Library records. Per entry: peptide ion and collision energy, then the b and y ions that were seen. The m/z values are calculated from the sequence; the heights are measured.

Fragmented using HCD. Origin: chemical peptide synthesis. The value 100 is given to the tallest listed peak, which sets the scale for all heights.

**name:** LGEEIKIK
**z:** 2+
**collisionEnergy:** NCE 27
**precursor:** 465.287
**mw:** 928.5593
147.113,14 (y1)
171.113,26 (b2)
260.197,8 (y2)
300.155,9 (b3)
380.234,9 (y6(2+))
388.292,12 (y3)
408.745,33 (y7(2+))
429.198,13 (b4)
501.376,17 (y4)
542.282,4 (b5)
630.419,25 (y5)
670.377,11 (b6)
759.461,33 (y6)
783.461,10 (b7)
816.483,100 (y7)

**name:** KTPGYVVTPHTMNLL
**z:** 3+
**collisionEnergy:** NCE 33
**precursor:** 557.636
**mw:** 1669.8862
132.102,100 (y1)
230.150,28 (b2)
245.186,16 (y2)
323.682,1 (b6(2+))
327.203,3 (b3)
423.740,1 (b8(2+))
540.795,12 (b10(2+))
547.287,25 (b5)
591.317,28 (y5)
646.356,28 (b6)
656.840,10 (b12(2+))
713.861,61 (b13(2+))
745.424,9 (b7)
770.403,12 (b14(2+))
825.429,7 (y7)
846.472,6 (b8)
926.476,3 (y8)
1025.545,1 (y9)
1080.584,1 (b10)

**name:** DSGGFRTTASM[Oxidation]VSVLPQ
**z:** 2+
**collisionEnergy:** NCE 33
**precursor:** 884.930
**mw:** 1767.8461
147.076,16 (y1)
244.129,100 (y2)
357.213,11 (y3)
490.725,2 (b10(2+))
564.243,3 (b11(2+))
613.777,2 (b12(2+))
620.279,1 (b6)
657.293,3 (b13(2+))
822.374,2 (b8)
893.411,6 (b9)
980.443,4 (b10)
1127.479,6 (b11)
1226.547,2 (b12)
1313.579,1 (b13)
1412.647,3 (b14)
1525.732,5 (b15)

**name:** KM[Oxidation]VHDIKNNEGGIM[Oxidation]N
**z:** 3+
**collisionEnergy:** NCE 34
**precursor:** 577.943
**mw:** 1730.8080
133.061,100 (y1)
256.636,2 (b4(2+))
276.138,7 (b2)
280.096,61 (y2)
314.150,9 (b5(2+))
370.692,3 (b6(2+))
375.206,8 (b3)
393.180,3 (y3)
434.739,4 (b7(2+))
491.761,2 (b8(2+))
512.265,14 (b4)
548.782,6 (b9(2+))
613.303,10 (b10(2+))
627.292,26 (b5)
641.814,6 (b11(2+))
670.325,89 (b12(2+))
726.867,62 (b13(2+))
740.376,23 (b6)
800.385,15 (b14(2+))
868.471,4 (b7)
982.514,3 (b8)
1096.557,2 (b9)
1225.599,2 (b10)

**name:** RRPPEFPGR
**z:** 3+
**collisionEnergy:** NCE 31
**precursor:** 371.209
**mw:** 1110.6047
157.108,11 (b2(2+))
165.100,17 (y3(2+))
175.119,39 (y1)
232.140,11 (y2)
254.161,22 (b4(2+))
318.682,44 (b5(2+))
329.193,100 (y3)
351.682,11 (y6(2+))
392.217,39 (b6(2+))
400.208,17 (y7(2+))
440.743,6 (b7(2+))
469.254,39 (b8(2+))
476.262,50 (y4)
478.259,39 (y8(2+))
605.304,17 (y5)
702.357,17 (y6)
799.410,17 (y7)

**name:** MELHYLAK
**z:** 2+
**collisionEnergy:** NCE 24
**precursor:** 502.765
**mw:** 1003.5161
147.113,32 (y1)
218.150,24 (y2)
261.090,100 (b2)
316.182,5 (y5(2+))
331.234,10 (y3)
372.724,58 (y6(2+))
374.174,13 (b3)
437.245,26 (y7(2+))
494.297,33 (y4)
511.233,15 (b4)
631.356,48 (y5)
674.297,11 (b5)
744.440,80 (y6)
787.381,15 (b6)
858.418,24 (b7)
873.483,35 (y7)

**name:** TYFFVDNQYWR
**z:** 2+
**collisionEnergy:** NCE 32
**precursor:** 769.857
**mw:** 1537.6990
175.119,17 (y1)
265.118,100 (b2)
361.198,15 (y2)
412.187,37 (b3)
524.262,15 (y3)
559.255,5 (b4)
564.267,1 (y8(2+))
637.801,1 (y9(2+))
652.320,8 (y4)
658.324,1 (b5)
766.363,48 (y5)
881.390,81 (y6)
980.458,83 (y7)
1127.527,79 (y8)
1274.595,71 (y9)

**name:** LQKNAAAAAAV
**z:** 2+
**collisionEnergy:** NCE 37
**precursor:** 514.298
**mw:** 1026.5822
118.086,66 (y1)
189.123,100 (y2)
242.150,27 (b2)
260.160,3 (y3)
313.685,19 (b6(2+))
349.203,50 (b7(2+))
370.245,3 (b3)
384.722,26 (b8(2+))
484.288,8 (b4)
555.325,16 (b5)
626.362,35 (b6)
697.399,67 (b7)
768.436,62 (b8)
786.447,4 (y9)
839.473,17 (b9)
910.510,3 (b10)

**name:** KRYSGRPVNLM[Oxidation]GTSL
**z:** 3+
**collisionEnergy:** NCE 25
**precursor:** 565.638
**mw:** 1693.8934
132.102,38 (y1)
219.134,73 (y2)
320.182,3 (y3)
374.714,3 (b6(2+))
377.203,2 (y4)
472.775,4 (b8(2+))
529.796,4 (b9(2+))
586.338,14 (b10(2+))
659.856,47 (b11(2+))
688.367,23 (b12(2+))
738.891,100 (b13(2+))
782.407,76 (b14(2+))

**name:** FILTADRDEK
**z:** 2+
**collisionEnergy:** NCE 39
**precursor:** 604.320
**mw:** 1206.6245
147.113,11 (y1)
261.160,50 (b2)
276.155,11 (y2)
374.244,3 (b3)
391.182,7 (y3)
417.701,4 (y7(2+))
474.243,4 (y8(2+))
547.283,35 (y4)
662.310,9 (y5)
733.348,31 (y6)
834.395,77 (y7)
932.484,9 (b8)
947.479,100 (y8)
1060.563,7 (y9)

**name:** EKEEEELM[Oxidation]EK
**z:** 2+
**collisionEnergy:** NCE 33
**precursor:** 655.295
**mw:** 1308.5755
147.113,29 (y1)
258.145,42 (b2)
276.155,29 (y2)
387.187,37 (b3)
423.191,41 (y3)
516.230,7 (b4)
536.275,37 (y4)
590.774,47 (y9(2+))
645.273,7 (b5)
665.317,37 (y5)
774.315,3 (b6)
794.360,51 (y6)
887.399,7 (b7)
923.403,63 (y7)
1034.435,25 (b8)
1052.445,100 (y8)
1163.477,3 (b9)

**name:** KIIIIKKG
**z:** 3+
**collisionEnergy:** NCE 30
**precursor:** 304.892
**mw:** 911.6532
204.134,100 (y2)
223.160,6 (y4(2+))
242.186,32 (b2)
332.229,81 (y3)
336.244,9 (y6(2+))
355.270,32 (b3)
392.786,4 (y7(2+))
445.313,30 (y4)
468.354,6 (b4)
558.397,28 (y5)
671.481,13 (y6)

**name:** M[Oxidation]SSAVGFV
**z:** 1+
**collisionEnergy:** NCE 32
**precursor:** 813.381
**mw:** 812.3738
118.086,2 (y1)
235.075,100 (b2)
265.155,12 (y2)
322.107,34 (b3)
322.176,9 (y3)
393.144,84 (b4)
421.245,6 (y4)
492.212,23 (b5)
492.282,2 (y5)
549.234,8 (b6)
696.302,4 (b7)